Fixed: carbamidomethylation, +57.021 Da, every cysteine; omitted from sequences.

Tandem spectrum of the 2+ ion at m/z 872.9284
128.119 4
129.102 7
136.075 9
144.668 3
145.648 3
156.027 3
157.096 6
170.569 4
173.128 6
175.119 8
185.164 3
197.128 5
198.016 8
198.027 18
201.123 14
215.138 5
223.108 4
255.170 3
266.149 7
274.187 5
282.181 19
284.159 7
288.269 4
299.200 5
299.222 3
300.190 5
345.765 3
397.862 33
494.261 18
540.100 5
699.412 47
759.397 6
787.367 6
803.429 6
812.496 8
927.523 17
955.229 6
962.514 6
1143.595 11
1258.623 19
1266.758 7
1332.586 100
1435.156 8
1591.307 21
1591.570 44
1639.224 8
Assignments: 173.13 a2; 175.12 y1; 201.12 b2; 274.19 y2; 282.18 b3-H2O; 300.19 b3; 803.43 y7; 1332.59 y12
Rank 1: ISVIPDDSDAISEEVR (fairly confident, 90%)
PTMs: none
Precursor error: -6.0 ppm
Intensity explained: 30%
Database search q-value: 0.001
Stretches of unproven order: I1-S2, P5-D9, A10-E14

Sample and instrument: Organism: Schistosoma mansoni. Sample details: material: esophageal fragment of adult worm; time: adult, 45 days after mouse infection. The digest was prepared with trypsin. Measured on Q Exactive HF.